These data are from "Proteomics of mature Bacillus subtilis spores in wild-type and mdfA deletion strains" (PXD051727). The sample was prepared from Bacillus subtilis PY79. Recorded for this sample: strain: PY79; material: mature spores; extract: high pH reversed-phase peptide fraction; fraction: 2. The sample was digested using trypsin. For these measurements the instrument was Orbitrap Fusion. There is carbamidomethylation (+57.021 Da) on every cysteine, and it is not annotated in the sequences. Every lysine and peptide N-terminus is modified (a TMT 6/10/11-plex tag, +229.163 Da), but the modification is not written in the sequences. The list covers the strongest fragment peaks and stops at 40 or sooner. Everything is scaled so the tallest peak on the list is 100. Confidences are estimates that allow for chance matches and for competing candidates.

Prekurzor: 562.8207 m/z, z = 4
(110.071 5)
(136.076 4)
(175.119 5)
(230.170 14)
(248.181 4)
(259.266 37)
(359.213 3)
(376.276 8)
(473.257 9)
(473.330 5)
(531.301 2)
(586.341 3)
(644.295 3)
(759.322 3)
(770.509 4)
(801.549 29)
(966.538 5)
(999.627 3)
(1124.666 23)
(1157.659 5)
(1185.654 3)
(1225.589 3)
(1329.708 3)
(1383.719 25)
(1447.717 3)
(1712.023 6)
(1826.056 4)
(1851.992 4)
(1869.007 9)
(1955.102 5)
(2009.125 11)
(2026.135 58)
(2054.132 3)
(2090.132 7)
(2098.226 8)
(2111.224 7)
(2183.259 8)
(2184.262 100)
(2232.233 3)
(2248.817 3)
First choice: ENPEKEM(+15.99)DVAVKR 90%
Monoisotopic mass: 2247.2502 Da | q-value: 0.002 | Protein: Regulator of sigma-W protease RasP (rasP, O31754) | Protein positions: 246-258 | Organism: Bacillus subtilis | Order not shown by the fragments: P3-E6, M7-D8, V9-K12
Assignments: 175.119 -> y1 | 230.170 -> whole tag | 359.213 -> b1 | 473.257 -> b2 | 801.549 -> y5 | 1157.659 -> a6 | 1185.654 -> b6 | 1383.719 -> b8-CH4SO | 1447.717 -> b8 | 1712.023 -> y11-CH4SO | 1826.056 -> y12-CH4SO